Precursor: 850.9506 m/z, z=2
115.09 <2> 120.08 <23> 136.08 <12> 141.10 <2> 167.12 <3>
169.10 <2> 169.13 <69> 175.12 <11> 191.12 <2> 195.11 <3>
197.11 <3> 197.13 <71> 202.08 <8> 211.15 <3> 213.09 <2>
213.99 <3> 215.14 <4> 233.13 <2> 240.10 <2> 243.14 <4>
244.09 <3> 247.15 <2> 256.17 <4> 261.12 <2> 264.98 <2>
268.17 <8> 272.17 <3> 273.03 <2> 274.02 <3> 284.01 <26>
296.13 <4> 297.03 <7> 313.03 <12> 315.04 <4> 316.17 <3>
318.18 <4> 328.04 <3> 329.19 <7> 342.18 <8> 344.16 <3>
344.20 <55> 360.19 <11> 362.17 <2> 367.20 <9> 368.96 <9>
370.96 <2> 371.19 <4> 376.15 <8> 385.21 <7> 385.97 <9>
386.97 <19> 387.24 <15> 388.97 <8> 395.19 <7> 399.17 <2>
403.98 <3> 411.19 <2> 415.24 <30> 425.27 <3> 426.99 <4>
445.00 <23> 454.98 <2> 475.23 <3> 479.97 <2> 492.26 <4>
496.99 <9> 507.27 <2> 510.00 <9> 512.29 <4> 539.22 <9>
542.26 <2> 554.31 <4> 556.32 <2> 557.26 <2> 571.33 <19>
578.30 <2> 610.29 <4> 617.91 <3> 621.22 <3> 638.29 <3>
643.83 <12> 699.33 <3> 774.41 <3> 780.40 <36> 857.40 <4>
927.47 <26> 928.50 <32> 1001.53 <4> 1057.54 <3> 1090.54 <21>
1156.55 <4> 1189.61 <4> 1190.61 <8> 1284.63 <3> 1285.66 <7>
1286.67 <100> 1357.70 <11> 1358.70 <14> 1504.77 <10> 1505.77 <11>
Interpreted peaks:
ion	m/z
F immonium	120.08
Y immonium	136.08
internal AP-CO	141.10
internal AP	169.10
a2	169.13
y1	175.12
b2	197.13
internal EL-CO	215.14
internal EL	243.14
internal VF	247.15
internal APV	268.17
internal FAP	316.17
internal VFA	318.18
b3	344.20
internal PVY	360.19
a4	387.24
b4	415.24
y3	425.27
internal PVYF	507.27
b5	512.29
y4	554.31
y10++	643.83
y6	780.40
y7	927.47
y8	1090.54
y9	1189.61
y10	1286.67
y11	1357.70
y11 13C	1358.70
y12	1504.77
y12 13C	1505.77
Peptide call: PVFAPVYFPEELHR
Posterior probability: 0.99
Runners-up: none close
PTMs: none; Elemental formula: C83H117N19O20; Calculated monoisotopic mass: 1699.8722 Da; Mass error: +8.5 ppm; Intensity explained: 60%; Bond coverage: 10 of 13; Protein: Heme oxygenase 1 (HMOX1, P09601); Taxon: Homo sapiens; Precursor neutral mass: 1699.887 Da

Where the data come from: The biological source of the sample is Homo sapiens. Acquired with HCD fragmentation.